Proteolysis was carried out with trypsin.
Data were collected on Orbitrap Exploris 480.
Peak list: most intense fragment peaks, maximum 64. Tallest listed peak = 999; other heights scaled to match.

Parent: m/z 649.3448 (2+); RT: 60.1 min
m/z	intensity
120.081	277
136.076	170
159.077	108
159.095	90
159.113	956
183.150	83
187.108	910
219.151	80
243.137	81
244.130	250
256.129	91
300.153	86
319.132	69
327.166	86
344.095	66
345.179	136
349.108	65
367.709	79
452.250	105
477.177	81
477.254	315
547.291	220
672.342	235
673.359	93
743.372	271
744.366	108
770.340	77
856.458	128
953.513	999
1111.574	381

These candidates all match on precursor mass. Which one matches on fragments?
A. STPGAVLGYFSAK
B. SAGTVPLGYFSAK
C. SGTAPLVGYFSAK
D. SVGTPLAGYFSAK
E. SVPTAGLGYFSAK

It is D, SVGTPLAGYFSAK. A count of matched b and y ions gives 2 for A, 3 for B, 2 for C, 10 for D and 4 for E.

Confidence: 0.99
Peak assignments: 953.513 (y9+); 159.113 (a2+); 187.108 (b2+); 1111.574 (y11+); 477.254 (y9++); 120.081 (imm F); 743.372 (y7+); 244.130 (b3+); 672.342 (y6+); 547.291 (y11-H2O++); 136.076 (imm Y); 345.179 (b4+); 856.458 (y8+); 159.077 (int(GT)); 452.250 (y4+); 256.129 (int(GTP)); 327.166 (b4-H2O+)